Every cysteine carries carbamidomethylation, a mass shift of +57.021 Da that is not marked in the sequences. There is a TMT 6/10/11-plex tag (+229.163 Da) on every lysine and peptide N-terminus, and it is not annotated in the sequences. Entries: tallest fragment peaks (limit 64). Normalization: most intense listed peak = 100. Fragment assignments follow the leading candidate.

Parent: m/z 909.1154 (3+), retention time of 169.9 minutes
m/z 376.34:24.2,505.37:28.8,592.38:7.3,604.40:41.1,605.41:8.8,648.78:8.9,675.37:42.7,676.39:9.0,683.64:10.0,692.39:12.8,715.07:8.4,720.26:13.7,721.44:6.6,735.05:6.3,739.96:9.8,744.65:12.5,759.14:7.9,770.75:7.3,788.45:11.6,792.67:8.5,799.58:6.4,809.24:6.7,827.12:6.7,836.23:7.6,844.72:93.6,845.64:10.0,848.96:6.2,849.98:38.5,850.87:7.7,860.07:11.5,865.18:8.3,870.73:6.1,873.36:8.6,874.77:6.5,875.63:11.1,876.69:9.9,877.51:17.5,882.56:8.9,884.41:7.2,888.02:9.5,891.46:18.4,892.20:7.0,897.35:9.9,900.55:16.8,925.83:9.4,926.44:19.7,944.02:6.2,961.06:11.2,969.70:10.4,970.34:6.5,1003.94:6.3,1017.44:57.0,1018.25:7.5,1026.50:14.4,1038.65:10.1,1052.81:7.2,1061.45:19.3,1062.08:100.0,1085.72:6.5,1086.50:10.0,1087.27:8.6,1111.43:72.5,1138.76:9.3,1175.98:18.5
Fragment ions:
- 376.34: y1
- 505.37: y2
- 604.40: y3
- 675.37: y4
- 788.45: y5
- 875.63: y6
- 1038.65: y7
- 720.26: b4
- 1085.72: b7
- 844.72: b12^2+
- 925.83: b13^2+
- 969.70: b14^2+
- 1061.45: b16^2+
- 1111.43: b17^2+
- 1175.98: b18^2+
- 605.41: y3 M+1
- 676.39: y4 M+1
- 721.44: b4 M+1
Best match: LDYVSM[+15.9949]MCNEQAYSLAVEK - 55%; alternatively LDYVSMM[+15.9949]CNEQAYSLAVEK - 45%
Positional isomers that this scan does not fully resolve.
Protein match: NADH dehydrogenase [ubiquinone] iron-sulfur protein 2, mitochondrial (NDUFS2, O75306)
Protein positions: 139-157
Organism: Homo sapiens
Observed mass: 2724.324 Da

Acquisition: Organism: Homo sapiens. The sample: run type: fraction series; strain: Jurkat; material: cells; health: T-cell acute lymphoblastic leukemia cell line; time: 4 hours; tmt channels: vehicle (DMSO) x3, ALV1 1 µM, ALV2 1 µM; fraction: 7. Protease: trypsin. Data were collected with CID fragmentation on Orbitrap Fusion Lumos. Fragments were measured at unit resolution, so match them within 0.5 m/z.